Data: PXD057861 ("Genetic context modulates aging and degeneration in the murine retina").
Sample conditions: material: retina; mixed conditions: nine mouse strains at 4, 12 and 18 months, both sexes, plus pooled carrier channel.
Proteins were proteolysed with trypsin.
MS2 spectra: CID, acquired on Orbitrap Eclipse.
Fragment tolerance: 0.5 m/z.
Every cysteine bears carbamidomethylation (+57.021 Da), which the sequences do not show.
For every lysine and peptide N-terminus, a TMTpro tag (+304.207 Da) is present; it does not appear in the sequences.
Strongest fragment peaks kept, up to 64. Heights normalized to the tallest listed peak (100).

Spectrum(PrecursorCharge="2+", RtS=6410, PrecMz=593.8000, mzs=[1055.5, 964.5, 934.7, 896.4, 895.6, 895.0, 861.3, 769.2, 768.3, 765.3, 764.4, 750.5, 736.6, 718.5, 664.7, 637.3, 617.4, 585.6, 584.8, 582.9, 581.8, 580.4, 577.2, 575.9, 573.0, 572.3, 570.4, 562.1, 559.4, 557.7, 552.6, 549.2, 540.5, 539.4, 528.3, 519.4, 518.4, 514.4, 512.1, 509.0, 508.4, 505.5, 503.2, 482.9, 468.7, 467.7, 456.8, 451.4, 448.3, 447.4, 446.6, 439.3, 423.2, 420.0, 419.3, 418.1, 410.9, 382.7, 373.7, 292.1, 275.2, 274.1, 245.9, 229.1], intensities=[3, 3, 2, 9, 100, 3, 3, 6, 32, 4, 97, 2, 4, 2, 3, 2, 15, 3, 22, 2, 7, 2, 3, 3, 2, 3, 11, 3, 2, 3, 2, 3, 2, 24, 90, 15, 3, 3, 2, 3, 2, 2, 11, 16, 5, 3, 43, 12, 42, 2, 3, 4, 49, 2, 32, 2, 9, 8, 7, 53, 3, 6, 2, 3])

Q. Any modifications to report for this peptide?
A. No.

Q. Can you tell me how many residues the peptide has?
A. 7 residues.

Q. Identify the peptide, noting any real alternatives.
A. NPTFMCL (98%)

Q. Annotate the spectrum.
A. 895.6 b5; 764.4 b4; 292.1 y2; 423.2 y3; 419.3 b1; 768.3 y6; 584.8 parent-H2O^2; 617.4 b3; 570.4 y4; 896.4 b5 13C; 274.1 y2-H2O; 769.2 y6 13C; 765.3 b4 13C; 1055.5 b6

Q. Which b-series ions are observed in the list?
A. b1, b3, b4, b5 and b6.